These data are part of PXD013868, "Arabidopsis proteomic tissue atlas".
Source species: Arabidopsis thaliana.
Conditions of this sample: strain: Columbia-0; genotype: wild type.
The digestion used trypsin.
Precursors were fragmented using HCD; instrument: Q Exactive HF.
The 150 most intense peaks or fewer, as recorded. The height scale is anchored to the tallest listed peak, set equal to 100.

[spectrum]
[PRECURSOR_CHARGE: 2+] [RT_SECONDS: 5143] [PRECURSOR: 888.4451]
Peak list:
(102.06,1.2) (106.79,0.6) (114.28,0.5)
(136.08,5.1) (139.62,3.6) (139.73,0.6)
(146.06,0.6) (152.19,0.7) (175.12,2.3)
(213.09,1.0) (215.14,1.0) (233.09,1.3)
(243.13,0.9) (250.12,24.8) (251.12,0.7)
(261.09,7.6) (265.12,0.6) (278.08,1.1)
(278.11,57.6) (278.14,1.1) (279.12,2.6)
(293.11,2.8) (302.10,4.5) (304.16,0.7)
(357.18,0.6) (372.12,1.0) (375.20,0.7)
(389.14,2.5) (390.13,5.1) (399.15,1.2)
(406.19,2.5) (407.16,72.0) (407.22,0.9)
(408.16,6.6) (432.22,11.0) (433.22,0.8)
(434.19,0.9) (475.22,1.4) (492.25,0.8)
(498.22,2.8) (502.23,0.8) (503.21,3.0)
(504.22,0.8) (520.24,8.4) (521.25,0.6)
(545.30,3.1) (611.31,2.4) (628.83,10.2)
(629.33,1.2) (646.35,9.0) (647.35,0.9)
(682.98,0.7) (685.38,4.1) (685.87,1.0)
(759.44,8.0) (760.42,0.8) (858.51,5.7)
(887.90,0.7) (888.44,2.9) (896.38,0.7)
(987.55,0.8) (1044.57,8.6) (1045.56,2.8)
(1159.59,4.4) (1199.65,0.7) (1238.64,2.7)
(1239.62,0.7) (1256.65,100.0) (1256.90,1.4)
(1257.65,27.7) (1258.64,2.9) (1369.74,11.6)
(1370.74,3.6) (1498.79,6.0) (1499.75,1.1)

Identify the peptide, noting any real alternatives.
NYELPDGQ[Deamidated]VITIGAER
Match confidence: 0.98

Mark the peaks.
102.06	immonium E
136.08	immonium Y
175.12	y1
213.09	int. PD
215.14	int. IT
243.13	int. EL
250.12	a2
251.12	a2 iso1
261.09	b2-NH3
265.12	int. YE-CO
278.11	b2
279.12	b2 iso1
293.11	int. YE
302.10	int. DGQ[Deamidated]
304.16	y2
375.20	y3
389.14	b3-H2O
390.13	b3-NH3
399.15	int. PDGQ[Deamidated]
406.19	int. YEL
407.16	b3
408.16	b3 iso1
432.22	y4
433.22	y4 iso1
492.25	a4
498.22	int. PDGQ[Deamidated]V
502.23	b4-H2O
503.21	b4-NH3
504.22	b4-NH3 iso1
520.24	b4
521.25	b4 iso1
545.30	y5
611.31	int. PDGQ[Deamidated]VI
628.83	y12++
629.33	y12++ iso1
646.35	y6
647.35	y6 iso1
685.38	y13++
759.44	y7
858.51	y8
987.55	y9
1044.57	y10
1159.59	y11
1238.64	y12-H2O
1239.62	y12-NH3
1256.65	y12
1257.65	y12 iso1
1369.74	y13
1370.74	y13 iso1

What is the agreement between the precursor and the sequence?
Expected m/z 888.4441; deviation +1.1 ppm.

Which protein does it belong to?
Actin-7 (ACT7, P53492), residues 241 to 256; it is shared, with other genes numbering 5.

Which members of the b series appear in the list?
b2, b3 and b4.

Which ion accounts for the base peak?
The ion y12 accounts for m/z 1256.65: the last 12 residues (PDGQVITIGAER), charge 1+.